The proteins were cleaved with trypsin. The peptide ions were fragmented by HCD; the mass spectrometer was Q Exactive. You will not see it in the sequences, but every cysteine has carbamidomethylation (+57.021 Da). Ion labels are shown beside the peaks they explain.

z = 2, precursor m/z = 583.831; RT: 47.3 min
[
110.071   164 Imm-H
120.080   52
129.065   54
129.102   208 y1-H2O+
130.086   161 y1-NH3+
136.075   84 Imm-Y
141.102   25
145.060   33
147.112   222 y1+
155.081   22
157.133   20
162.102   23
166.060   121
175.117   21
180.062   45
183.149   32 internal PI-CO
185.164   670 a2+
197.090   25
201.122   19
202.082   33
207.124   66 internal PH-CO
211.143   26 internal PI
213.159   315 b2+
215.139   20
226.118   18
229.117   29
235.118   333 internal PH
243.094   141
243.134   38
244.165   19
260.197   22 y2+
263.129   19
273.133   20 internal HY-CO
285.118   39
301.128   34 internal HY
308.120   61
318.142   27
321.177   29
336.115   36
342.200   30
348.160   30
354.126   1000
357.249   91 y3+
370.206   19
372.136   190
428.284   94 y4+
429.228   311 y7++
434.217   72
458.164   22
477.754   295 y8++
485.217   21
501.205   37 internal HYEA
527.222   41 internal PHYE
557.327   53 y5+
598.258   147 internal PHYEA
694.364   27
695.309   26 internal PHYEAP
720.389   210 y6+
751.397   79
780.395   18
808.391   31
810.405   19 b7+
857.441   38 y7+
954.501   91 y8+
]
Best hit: LVPHYEAPIK (confidence 0.99)
Modifications: none
Formula: C56H87N13O14
Calculated monoisotopic mass: 1165.6495 Da
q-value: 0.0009